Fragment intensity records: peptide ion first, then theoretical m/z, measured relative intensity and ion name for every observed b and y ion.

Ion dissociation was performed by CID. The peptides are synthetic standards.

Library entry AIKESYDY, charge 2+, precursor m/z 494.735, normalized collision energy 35
- m/z 182.081 (I=310) "y1"
- m/z 185.128 (I=190) "b2"
- m/z 297.108 (I=260) "y2"
- m/z 313.223 (I=60) "b3"
- m/z 404.198 (I=100) "b7++"
- m/z 442.266 (I=50) "b4"
- m/z 459.216 (I=30) "y7++"
- m/z 460.171 (I=110) "y3"
- m/z 529.298 (I=110) "b5"
- m/z 547.203 (I=20) "y4"
- m/z 676.246 (I=120) "y5"
- m/z 692.361 (I=250) "b6"
- m/z 804.341 (I=1000) "y6"
- m/z 807.388 (I=680) "b7"
- m/z 917.425 (I=20) "y7"

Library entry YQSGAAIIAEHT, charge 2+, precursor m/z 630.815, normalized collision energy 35
- m/z 257.124 (I=20) "y2"
- m/z 292.129 (I=280) "b2"
- m/z 379.161 (I=60) "b3"
- m/z 386.167 (I=20) "y3"
- m/z 413.227 (I=10) "y8++"
- m/z 457.204 (I=190) "y4"
- m/z 507.220 (I=50) "b5"
- m/z 549.283 (I=30) "y11++"
- m/z 570.288 (I=250) "y5"
- m/z 571.285 (I=220) "b11++"
- m/z 578.257 (I=60) "b6"
- m/z 683.372 (I=170) "y6"
- m/z 691.341 (I=90) "b7"
- m/z 754.409 (I=180) "y7"
- m/z 804.425 (I=100) "b8"
- m/z 825.446 (I=30) "y8"
- m/z 875.462 (I=30) "b9"
- m/z 882.468 (I=160) "y9"
- m/z 969.500 (I=1000) "y10"
- m/z 1004.505 (I=20) "b10"

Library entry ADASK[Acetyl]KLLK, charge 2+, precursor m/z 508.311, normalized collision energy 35
- m/z 147.113 (I=30) "y1"
- m/z 187.071 (I=30) "b2"
- m/z 258.108 (I=30) "b3"
- m/z 260.197 (I=50) "y2"
- m/z 336.244 (I=10) "y5++"
- m/z 373.281 (I=50) "y3"
- m/z 379.760 (I=60) "y6++"
- m/z 415.279 (I=1000) "y7++"
- m/z 435.258 (I=10) "b8++"
- m/z 472.792 (I=150) "y8++"
- m/z 501.376 (I=60) "y4"
- m/z 515.246 (I=20) "b5"
- m/z 643.341 (I=10) "b6"
- m/z 671.481 (I=60) "y5"
- m/z 756.425 (I=100) "b7"
- m/z 758.513 (I=120) "y6"
- m/z 829.551 (I=80) "y7"
- m/z 869.509 (I=210) "b8"

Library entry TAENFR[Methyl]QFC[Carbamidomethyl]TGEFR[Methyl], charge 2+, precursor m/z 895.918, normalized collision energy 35
- m/z 302.135 (I=20) "b3"
- m/z 336.203 (I=740) "y2"
- m/z 416.178 (I=30) "b4"
- m/z 431.214 (I=20) "b7++"
- m/z 465.246 (I=20) "y3"
- m/z 465.711 (I=10) "y7++"
- m/z 504.749 (I=30) "b8++"
- m/z 522.267 (I=100) "y4"
- m/z 529.740 (I=10) "y8++"
- m/z 563.246 (I=50) "b5"
- m/z 614.798 (I=20) "y9++"
- m/z 623.315 (I=150) "y5"
- m/z 635.288 (I=10) "b10++"
- m/z 688.332 (I=110) "y10++"
- m/z 728.320 (I=60) "b12++"
- m/z 733.363 (I=100) "b6"
- m/z 745.354 (I=980) "y11++"
- m/z 783.345 (I=200) "y6"
- m/z 801.854 (I=80) "b13++"
- m/z 809.875 (I=50) "y12++"
- m/z 845.394 (I=120) "y13++"
- m/z 861.421 (I=110) "b7"
- m/z 930.414 (I=310) "y7"
- m/z 1008.490 (I=140) "b8"
- m/z 1058.472 (I=400) "y8"
- m/z 1168.520 (I=150) "b9"
- m/z 1269.568 (I=110) "b10"
- m/z 1326.590 (I=90) "b11"
- m/z 1455.632 (I=1000) "b12"
- m/z 1489.700 (I=10) "y11"
- m/z 1602.701 (I=150) "b13"

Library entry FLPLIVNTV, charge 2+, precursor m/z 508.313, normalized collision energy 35
- m/z 219.134 (I=20) "y2"
- m/z 261.160 (I=50) "b2"
- m/z 333.177 (I=390) "y3"
- m/z 432.245 (I=350) "y4"
- m/z 471.297 (I=50) "b4"
- m/z 545.329 (I=50) "y5"
- m/z 584.381 (I=640) "b5"
- m/z 683.449 (I=1000) "b6"
- m/z 755.466 (I=70) "y7"
- m/z 797.492 (I=30) "b7"
- m/z 898.540 (I=50) "b8"

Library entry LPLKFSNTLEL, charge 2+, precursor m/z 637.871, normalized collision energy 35
- m/z 211.144 (I=40) "b2"
- m/z 261.145 (I=80) "y2"
- m/z 324.228 (I=90) "b3"
- m/z 343.715 (I=30) "b6++"
- m/z 374.229 (I=40) "y3"
- m/z 451.261 (I=30) "b8++"
- m/z 452.323 (I=110) "b4"
- m/z 475.276 (I=40) "y4"
- m/z 476.261 (I=50) "y8++"
- m/z 507.803 (I=80) "b9++"
- m/z 532.803 (I=30) "y9++"
- m/z 572.324 (I=1000) "b10++"
- m/z 581.329 (I=530) "y10++"
- m/z 589.319 (I=40) "y5"
- m/z 599.392 (I=60) "b5"
- m/z 676.351 (I=30) "y6"
- m/z 686.424 (I=90) "b6"
- m/z 800.466 (I=80) "b7"
- m/z 823.420 (I=50) "y7"
- m/z 901.514 (I=120) "b8"
- m/z 951.515 (I=70) "y8"
- m/z 1014.598 (I=520) "b9"
- m/z 1064.599 (I=80) "y9"
- m/z 1143.641 (I=50) "b10"
- m/z 1161.651 (I=20) "y10"

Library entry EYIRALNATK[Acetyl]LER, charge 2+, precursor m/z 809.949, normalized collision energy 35
- m/z 293.113 (I=30) "b2"
- m/z 304.162 (I=20) "y2"
- m/z 406.197 (I=10) "b3"
- m/z 417.246 (I=40) "y3"
- m/z 562.298 (I=140) "b4"
- m/z 587.351 (I=50) "y4"
- m/z 607.354 (I=40) "y10++"
- m/z 633.336 (I=30) "b5"
- m/z 658.372 (I=10) "b11++"
- m/z 663.896 (I=40) "y11++"
- m/z 688.399 (I=120) "y5"
- m/z 745.428 (I=1000) "y12++"
- m/z 746.420 (I=170) "b6"
- m/z 759.436 (I=140) "y6"
- m/z 860.462 (I=70) "b7"
- m/z 873.479 (I=260) "y7"
- m/z 931.500 (I=60) "b8"
- m/z 986.563 (I=190) "y8"
- m/z 1032.547 (I=90) "b9"
- m/z 1057.600 (I=410) "y9"
- m/z 1202.653 (I=120) "b10"
- m/z 1315.737 (I=90) "b11"
- m/z 1444.779 (I=280) "b12"

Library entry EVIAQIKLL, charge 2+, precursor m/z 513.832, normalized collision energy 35
- m/z 229.118 (I=220) "b2"
- m/z 245.186 (I=530) "y2"
- m/z 307.715 (I=20) "y5++"
- m/z 342.202 (I=120) "b3"
- m/z 343.234 (I=90) "y6++"
- m/z 373.281 (I=1000) "y3"
- m/z 391.742 (I=30) "b7++"
- m/z 399.776 (I=490) "y7++"
- m/z 413.239 (I=120) "b4"
- m/z 448.284 (I=510) "b8++"
- m/z 449.310 (I=30) "y8++"
- m/z 486.365 (I=970) "y4"
- m/z 541.298 (I=100) "b5"
- m/z 614.424 (I=460) "y5"
- m/z 654.382 (I=340) "b6"
- m/z 685.461 (I=630) "y6"
- m/z 782.477 (I=390) "b7"
- m/z 798.545 (I=480) "y7"
- m/z 895.561 (I=200) "b8"

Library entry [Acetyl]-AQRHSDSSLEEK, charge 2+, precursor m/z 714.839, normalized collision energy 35
- m/z 242.114 (I=10) "b2"
- m/z 276.155 (I=140) "y2"
- m/z 369.170 (I=90) "b6++"
- m/z 398.215 (I=130) "b3"
- m/z 405.198 (I=60) "y3"
- m/z 412.686 (I=60) "b7++"
- m/z 447.706 (I=60) "y8++"
- m/z 456.202 (I=80) "b8++"
- m/z 512.744 (I=70) "b9++"
- m/z 518.282 (I=60) "y4"
- m/z 535.274 (I=140) "b4"
- m/z 577.265 (I=590) "b10++"
- m/z 605.314 (I=100) "y5"
- m/z 622.306 (I=70) "b5"
- m/z 641.787 (I=800) "b11++"
- m/z 658.315 (I=90) "y11++"
- m/z 692.346 (I=790) "y6"
- m/z 737.333 (I=1000) "b6"
- m/z 807.373 (I=50) "y7"
- m/z 824.365 (I=60) "b7"
- m/z 894.405 (I=150) "y8"
- m/z 911.397 (I=100) "b8"
- m/z 1024.481 (I=260) "b9"
- m/z 1031.464 (I=140) "y9"
- m/z 1153.523 (I=530) "b10"
- m/z 1282.566 (I=110) "b11"

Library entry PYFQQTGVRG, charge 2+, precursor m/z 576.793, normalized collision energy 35
- m/z 232.140 (I=80) "y2"
- m/z 261.123 (I=390) "b2"
- m/z 331.209 (I=30) "y3"
- m/z 373.201 (I=10) "y7++"
- m/z 388.230 (I=220) "y4"
- m/z 408.192 (I=150) "b3"
- m/z 446.735 (I=50) "y8++"
- m/z 489.278 (I=340) "y5"
- m/z 528.267 (I=50) "y9++"
- m/z 536.250 (I=140) "b4"
- m/z 539.277 (I=210) "b9++"
- m/z 617.337 (I=380) "y6"
- m/z 664.309 (I=100) "b5"
- m/z 745.395 (I=460) "y7"
- m/z 765.357 (I=40) "b6"
- m/z 822.378 (I=10) "b7"
- m/z 892.464 (I=1000) "y8"
- m/z 921.446 (I=50) "b8"
- m/z 1055.527 (I=130) "y9"

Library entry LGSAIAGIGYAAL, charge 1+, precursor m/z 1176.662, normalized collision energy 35
- m/z 442.266 (I=30) "b5"
- m/z 513.303 (I=40) "b6"
- m/z 570.325 (I=80) "b7"
- m/z 607.345 (I=40) "y6"
- m/z 664.366 (I=210) "y7"
- m/z 683.409 (I=300) "b8"
- m/z 735.404 (I=270) "y8"
- m/z 740.430 (I=100) "b9"
- m/z 848.488 (I=90) "y9"
- m/z 903.493 (I=330) "b10"
- m/z 919.525 (I=20) "y10"
- m/z 974.531 (I=780) "b11"
- m/z 1006.557 (I=40) "y11"
- m/z 1045.568 (I=1000) "b12"
- m/z 1063.578 (I=90) "y12"

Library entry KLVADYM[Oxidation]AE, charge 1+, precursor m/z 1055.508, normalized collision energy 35
- m/z 341.255 (I=30) "b3"
- m/z 366.133 (I=30) "y3"
- m/z 412.292 (I=120) "b4"
- m/z 527.319 (I=680) "b5"
- m/z 529.196 (I=50) "y4"
- m/z 644.223 (I=40) "y5"
- m/z 690.382 (I=600) "b6"
- m/z 715.260 (I=140) "y6"
- m/z 814.329 (I=130) "y7"
- m/z 837.417 (I=550) "b7"
- m/z 908.455 (I=1000) "b8"
- m/z 927.413 (I=180) "y8"

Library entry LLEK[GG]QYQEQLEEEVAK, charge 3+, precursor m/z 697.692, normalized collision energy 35
- m/z 218.150 (I=30) "y2"
- m/z 227.175 (I=120) "b2"
- m/z 317.218 (I=40) "y3"
- m/z 352.677 (I=30) "y6++"
- m/z 356.218 (I=80) "b3"
- m/z 409.219 (I=20) "y7++"
- m/z 445.243 (I=20) "b6++"
- m/z 446.261 (I=90) "y4"
- m/z 473.248 (I=50) "y8++"
- m/z 509.272 (I=100) "b7++"
- m/z 537.769 (I=60) "y9++"
- m/z 573.793 (I=110) "b8++"
- m/z 575.304 (I=210) "y5"
- m/z 598.356 (I=120) "b4"
- m/z 601.799 (I=110) "y10++"
- m/z 637.822 (I=250) "b9++"
- m/z 683.330 (I=270) "y11++"
- m/z 704.346 (I=340) "y6"
- m/z 726.414 (I=200) "b5"
- m/z 747.360 (I=150) "y12++"
- m/z 758.886 (I=50) "b11++"
- m/z 817.430 (I=460) "y7"
- m/z 823.407 (I=30) "b12++"
- m/z 868.429 (I=280) "y13++"
- m/z 887.928 (I=60) "b13++"
- m/z 889.478 (I=130) "b6"
- m/z 932.950 (I=1000) "y14++"
- m/z 937.463 (I=40) "b14++"
- m/z 945.489 (I=180) "y8"
- m/z 972.981 (I=30) "b15++"
- m/z 989.492 (I=190) "y15++"
- m/z 1017.536 (I=120) "b7"
- m/z 1074.531 (I=210) "y9"
- m/z 1146.579 (I=50) "b8"
- m/z 1202.590 (I=30) "y10"
- m/z 1274.638 (I=20) "b9"
- m/z 1365.653 (I=10) "y11"

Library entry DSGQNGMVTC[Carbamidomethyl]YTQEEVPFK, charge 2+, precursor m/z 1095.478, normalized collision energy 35
- m/z 391.234 (I=550) "y3"
- m/z 490.302 (I=120) "y4"
- m/z 502.189 (I=30) "b5"
- m/z 559.211 (I=30) "b6"
- m/z 619.345 (I=40) "y5"
- m/z 650.798 (I=20) "y10++"
- m/z 690.251 (I=50) "b7"
- m/z 748.388 (I=140) "y6"
- m/z 789.320 (I=200) "b8"
- m/z 816.376 (I=10) "y13++"
- m/z 844.887 (I=50) "y14++"
- m/z 876.446 (I=140) "y7"
- m/z 890.367 (I=80) "b9"
- m/z 901.908 (I=50) "y15++"
- m/z 965.937 (I=50) "y16++"
- m/z 977.494 (I=180) "y8"
- m/z 994.448 (I=160) "y17++"
- m/z 1037.964 (I=90) "y18++"
- m/z 1050.398 (I=80) "b10"
- m/z 1140.557 (I=220) "y9"
- m/z 1213.461 (I=50) "b11"
- m/z 1300.588 (I=300) "y10"
- m/z 1314.509 (I=30) "b12"
- m/z 1401.635 (I=1000) "y11"
- m/z 1442.568 (I=80) "b13"
- m/z 1500.704 (I=420) "y12"
- m/z 1571.610 (I=30) "b14"
- m/z 1631.744 (I=90) "y13"
- m/z 1688.766 (I=130) "y14"
- m/z 1700.653 (I=90) "b15"
- m/z 1799.721 (I=480) "b16"
- m/z 1802.809 (I=80) "y15"